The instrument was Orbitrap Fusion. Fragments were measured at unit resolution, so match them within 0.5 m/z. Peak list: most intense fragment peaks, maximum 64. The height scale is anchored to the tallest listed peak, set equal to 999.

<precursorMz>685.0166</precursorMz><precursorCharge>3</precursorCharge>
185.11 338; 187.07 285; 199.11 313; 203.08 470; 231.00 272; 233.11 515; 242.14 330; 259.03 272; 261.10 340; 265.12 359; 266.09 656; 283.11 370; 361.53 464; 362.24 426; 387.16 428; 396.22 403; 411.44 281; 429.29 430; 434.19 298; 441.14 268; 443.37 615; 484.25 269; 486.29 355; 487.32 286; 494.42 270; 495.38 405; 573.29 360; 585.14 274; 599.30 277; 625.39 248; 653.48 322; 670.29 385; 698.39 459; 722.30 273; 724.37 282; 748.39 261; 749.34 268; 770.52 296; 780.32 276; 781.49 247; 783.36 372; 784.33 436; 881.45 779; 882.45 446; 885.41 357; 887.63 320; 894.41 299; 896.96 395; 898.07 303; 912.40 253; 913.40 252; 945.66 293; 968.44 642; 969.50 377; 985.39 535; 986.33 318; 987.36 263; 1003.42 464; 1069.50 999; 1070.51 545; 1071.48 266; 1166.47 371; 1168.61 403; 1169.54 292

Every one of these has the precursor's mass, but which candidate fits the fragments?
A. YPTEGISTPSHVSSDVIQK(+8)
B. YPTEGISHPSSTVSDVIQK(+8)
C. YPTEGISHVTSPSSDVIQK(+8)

C
Matched ions (b and y): 14 for A, 19 for B and 22 for C.

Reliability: confident
Fragment ions: 1069.50 [y10]; 881.45 [y8]; 968.44 [y9]; 443.37 [b8^2]; 1070.51 [y10 13C]; 233.11 [a2]; 882.45 [y8 13C]; 784.33 [y7]; 362.24 [b3]; 495.38 [y4]; 1168.61 [y11]; 396.22 [y3]; 896.96 [y17^2]; 969.50 [y9 13C]; 283.11 [y2]; 265.12 [y2-H2O]; 885.41 [b8]; 261.10 [b2]; 653.48 [y12^2]; 945.66 [y18^2]; 1169.54 [y11 13C]; 780.32 [b15^2]; 585.14 [y11^2]; 722.30 [b14^2]; 441.14 [y8^2]; 748.39 [b7]